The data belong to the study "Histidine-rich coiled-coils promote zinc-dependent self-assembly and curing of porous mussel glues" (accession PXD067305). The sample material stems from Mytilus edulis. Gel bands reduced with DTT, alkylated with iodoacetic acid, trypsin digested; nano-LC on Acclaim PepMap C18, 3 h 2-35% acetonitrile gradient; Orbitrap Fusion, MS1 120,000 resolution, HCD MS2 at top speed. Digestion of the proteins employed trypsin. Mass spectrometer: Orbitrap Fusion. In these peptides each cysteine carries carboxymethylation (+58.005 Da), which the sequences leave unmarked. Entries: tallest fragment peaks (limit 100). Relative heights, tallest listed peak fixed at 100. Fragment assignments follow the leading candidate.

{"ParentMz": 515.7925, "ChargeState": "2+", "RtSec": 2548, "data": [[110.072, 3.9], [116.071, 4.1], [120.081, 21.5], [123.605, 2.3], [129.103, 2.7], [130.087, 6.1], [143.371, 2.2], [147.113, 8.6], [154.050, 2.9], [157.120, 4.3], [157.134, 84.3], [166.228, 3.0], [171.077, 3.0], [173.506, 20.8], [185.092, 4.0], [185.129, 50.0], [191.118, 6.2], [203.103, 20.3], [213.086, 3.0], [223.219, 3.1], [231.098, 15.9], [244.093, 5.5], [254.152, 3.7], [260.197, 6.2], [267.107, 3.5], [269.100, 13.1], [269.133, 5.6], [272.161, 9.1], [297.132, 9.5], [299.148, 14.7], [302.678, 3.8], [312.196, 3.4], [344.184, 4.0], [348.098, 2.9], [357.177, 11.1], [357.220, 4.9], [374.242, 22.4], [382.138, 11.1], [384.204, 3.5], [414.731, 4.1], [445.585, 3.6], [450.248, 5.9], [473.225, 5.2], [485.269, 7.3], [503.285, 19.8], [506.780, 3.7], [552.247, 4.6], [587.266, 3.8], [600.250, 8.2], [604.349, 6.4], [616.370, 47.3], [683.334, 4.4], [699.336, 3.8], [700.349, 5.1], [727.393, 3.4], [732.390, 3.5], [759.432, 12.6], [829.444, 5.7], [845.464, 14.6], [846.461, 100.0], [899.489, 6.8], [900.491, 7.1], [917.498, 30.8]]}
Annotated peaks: y1 147.113 | y2 260.197 | y3 374.242 | y4 503.285 | y5 616.370 | y6 759.432 | y7 846.461 | y8 917.498 | b2 185.129 | b3 272.161 | y1-H2O 129.103 | y1-NH3 130.087 | y4-H2O 485.269 | y7-H2O^2 414.731 | y8-H2O 899.489 | y8-H2O^2 450.248 | b3-H2O 254.152 | a2 157.134 | internal SE[Methyl]-CO 203.103 | internal SE[Methyl]-H2O 213.086 | internal SE[Methyl] 231.098 | internal EN 244.093 | internal SE[Methyl]L 344.184 | internal LEN 357.177 | internal SE[Methyl]LE 473.225 | y8-H2O isotope 900.491
Matches:
  LASE[Methyl]LENLK	90%
Chemical formula: C45H79N11O16; Theoretical neutral mass: 1029.5706 Da; Intensity explained: 69%; Bonds covered: 8 of 8; Measured neutral mass: 1029.570 Da